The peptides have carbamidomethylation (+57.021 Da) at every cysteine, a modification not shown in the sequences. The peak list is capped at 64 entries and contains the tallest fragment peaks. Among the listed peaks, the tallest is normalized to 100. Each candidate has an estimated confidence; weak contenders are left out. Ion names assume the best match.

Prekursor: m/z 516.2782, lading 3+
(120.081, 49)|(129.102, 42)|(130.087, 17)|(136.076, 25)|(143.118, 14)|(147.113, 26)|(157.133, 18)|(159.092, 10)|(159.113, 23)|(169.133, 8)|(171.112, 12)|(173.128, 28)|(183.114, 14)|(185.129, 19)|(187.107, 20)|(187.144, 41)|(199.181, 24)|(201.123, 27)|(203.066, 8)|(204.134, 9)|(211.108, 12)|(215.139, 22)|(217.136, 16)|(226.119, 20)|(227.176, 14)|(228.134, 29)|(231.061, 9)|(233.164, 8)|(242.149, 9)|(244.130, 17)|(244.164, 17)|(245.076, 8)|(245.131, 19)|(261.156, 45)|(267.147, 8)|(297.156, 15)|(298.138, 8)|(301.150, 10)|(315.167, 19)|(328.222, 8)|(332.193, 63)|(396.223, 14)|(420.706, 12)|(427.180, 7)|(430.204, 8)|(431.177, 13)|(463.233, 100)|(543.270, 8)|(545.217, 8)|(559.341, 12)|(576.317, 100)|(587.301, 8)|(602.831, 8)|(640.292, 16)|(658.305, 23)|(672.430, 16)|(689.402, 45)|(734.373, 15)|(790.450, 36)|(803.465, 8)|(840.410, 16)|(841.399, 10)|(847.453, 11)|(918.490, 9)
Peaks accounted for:
129.102 → y1-H2O
130.087 → y1-NH3
147.113 → y1
159.113 → SV-CO internal
173.128 → VT-CO internal
183.114 → VT-H2O internal
187.107 → SV internal
187.144 → TL-CO internal
199.181 → LL-CO internal
201.123 → VT internal
211.108 → b2-NH3
215.139 → TL internal
217.136 → LM-CO internal
227.176 → LL internal
228.134 → b2
244.130 → y2-NH3
245.076 → ED internal
245.131 → LM internal
261.156 → y2
297.156 → b3-H2O
298.138 → b3-NH3
301.150 → NSV internal
315.167 → b3
328.222 → TLL internal
332.193 → y3
396.223 → b4-H2O
431.177 → SVED internal
463.233 → y4
576.317 → y5
640.292 → b6-H2O
658.305 → b6
689.402 → y6
790.450 → y7
840.410 → b8-H2O
841.399 → b8-NH3
Sequence: LNSVEDVTLLMANK
Probability correct: 99%
PTMs: none
Elemental formula: C66H115N17O23S
Theoretical neutral mass: 1545.8072 Da
Precursor mass error: +3.6 ppm
Intensity explained: 71%
Species: Psylliodes chrysocephalus
Stretches of unproven order: L1-N2, V4-D6
Likely co-fragmented peptide: DDMIELLGK (2+, m/z 517.27): y2 204.134, b2 231.061, y5 559.341, y6 672.430, y7 803.465, y8 918.490

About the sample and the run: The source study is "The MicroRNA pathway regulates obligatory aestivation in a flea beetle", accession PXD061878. The sample was prepared from Psylliodes chrysocephalus. Conditions of this sample: material: whole body, adult females (pool of 4). Proteins were proteolysed with trypsin. MS/MS on Q Exactive, fragmentation by HCD.